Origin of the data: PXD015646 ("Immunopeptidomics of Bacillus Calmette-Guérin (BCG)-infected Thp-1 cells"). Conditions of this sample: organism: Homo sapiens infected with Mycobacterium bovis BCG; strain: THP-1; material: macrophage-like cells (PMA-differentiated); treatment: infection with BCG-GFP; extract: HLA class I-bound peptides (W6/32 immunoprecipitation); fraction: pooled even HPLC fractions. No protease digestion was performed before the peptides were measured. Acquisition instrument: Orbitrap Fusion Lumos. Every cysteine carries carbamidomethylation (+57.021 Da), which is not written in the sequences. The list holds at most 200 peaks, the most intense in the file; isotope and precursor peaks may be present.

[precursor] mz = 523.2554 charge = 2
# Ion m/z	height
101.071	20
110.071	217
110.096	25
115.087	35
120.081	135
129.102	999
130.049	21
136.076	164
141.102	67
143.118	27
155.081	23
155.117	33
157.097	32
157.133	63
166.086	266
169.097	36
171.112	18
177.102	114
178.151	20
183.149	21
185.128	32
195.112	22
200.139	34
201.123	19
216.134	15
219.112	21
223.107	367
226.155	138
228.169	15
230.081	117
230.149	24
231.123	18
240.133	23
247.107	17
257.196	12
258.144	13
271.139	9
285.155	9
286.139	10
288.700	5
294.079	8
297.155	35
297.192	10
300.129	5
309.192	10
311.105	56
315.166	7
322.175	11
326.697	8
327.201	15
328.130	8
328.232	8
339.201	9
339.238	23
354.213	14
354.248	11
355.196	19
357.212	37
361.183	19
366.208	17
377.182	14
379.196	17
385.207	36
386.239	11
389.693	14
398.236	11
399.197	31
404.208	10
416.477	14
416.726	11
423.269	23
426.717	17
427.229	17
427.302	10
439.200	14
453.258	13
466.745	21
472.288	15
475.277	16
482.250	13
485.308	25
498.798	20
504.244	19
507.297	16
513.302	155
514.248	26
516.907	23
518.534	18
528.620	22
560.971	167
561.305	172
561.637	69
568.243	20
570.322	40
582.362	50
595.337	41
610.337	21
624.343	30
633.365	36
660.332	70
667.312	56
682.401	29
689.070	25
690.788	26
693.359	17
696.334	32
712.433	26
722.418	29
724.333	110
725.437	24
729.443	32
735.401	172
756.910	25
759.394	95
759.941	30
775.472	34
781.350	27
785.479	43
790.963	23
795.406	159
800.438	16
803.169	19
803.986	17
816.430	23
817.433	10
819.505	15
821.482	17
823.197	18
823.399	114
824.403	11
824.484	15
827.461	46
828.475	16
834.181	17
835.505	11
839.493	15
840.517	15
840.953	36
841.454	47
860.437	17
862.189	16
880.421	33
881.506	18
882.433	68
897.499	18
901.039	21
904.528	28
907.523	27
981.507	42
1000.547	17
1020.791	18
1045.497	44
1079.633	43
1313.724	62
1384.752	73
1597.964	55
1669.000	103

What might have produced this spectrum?
#1 YM[+15.9949]KEVGVGF (99%)

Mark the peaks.
120.081 -> immonium F, 136.076 -> immonium Y, 166.086 -> y1, 223.107 -> y2, 247.107 -> b2-CH4SO, 286.139 -> internal EVG, 311.105 -> b2, 322.175 -> y3, 339.201 -> internal KEV-H2O, 357.212 -> internal KEV, 361.183 -> y4-H2O, 379.196 -> y4, 385.207 -> internal EVGV, 439.200 -> b3, 504.244 -> b4-CH4SO, 514.248 -> p-H2O^2+, 568.243 -> b4, 660.332 -> b6-CH4SO, 667.312 -> b5, 696.334 -> a6, 724.333 -> b6, 735.401 -> y7, 795.406 -> a7, 823.399 -> b7, 824.403 -> b7 13C, 880.421 -> b8, 882.433 -> y8, 1045.497 -> p

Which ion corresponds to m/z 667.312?
m/z 667.312 corresponds to b5, i.e. the first 5 residues (YMKEV), charge 1+.